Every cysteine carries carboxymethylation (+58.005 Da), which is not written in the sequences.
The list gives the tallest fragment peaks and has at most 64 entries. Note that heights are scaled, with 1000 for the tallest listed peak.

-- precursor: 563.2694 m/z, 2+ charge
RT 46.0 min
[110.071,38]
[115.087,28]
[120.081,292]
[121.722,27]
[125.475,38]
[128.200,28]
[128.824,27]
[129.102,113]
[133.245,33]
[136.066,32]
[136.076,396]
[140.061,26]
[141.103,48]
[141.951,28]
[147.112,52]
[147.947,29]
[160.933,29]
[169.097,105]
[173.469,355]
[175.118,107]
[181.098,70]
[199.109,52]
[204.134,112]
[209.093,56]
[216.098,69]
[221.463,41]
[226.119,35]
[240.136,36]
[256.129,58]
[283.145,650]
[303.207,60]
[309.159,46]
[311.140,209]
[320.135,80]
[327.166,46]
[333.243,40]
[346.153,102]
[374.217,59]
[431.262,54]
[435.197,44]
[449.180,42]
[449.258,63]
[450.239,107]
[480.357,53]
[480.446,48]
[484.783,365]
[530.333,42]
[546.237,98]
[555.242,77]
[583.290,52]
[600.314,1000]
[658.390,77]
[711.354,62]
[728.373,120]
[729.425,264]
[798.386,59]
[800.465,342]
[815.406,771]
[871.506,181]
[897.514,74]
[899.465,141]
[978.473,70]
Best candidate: FYSQPEQAR
Estimated probability: 99%
PTMs: none
Elemental formula: C50H72N14O16
Explained intensity: 50%
Bond coverage: 6 of 8
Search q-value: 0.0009
Observed mass: 1124.524 Da
Fragment annotation: 120.08: imm(F); 136.08: imm(Y); 175.12: y1; 216.10: int SQ; 226.12: int QP; 283.15: a2; 311.14: b2; 374.22: y3; 583.29: y5-NH3; 600.31: y5; 728.37: y6; 798.39: y7-NH3; 815.41: y7; 978.47: y8
Apparently also in the isolation window: TGPAAAQVQVGK/2 at m/z 563.81, with 147.11: y1; 204.13: y2; 256.13: b3; 303.21: y3; 327.17: b4; 431.26: y4; 530.33: y5; 658.39: y6; 729.43: y7; 800.47: y8; 871.51: y9

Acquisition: Sample organism: Homo sapiens. Sample details: material: immortalized podocytes, streptavidin pulldown; treatment: BioID bait Rac1; genotype: nucleotide-free mutant. Protein cleavage by trypsin. The instrument in this experiment was Orbitrap Fusion.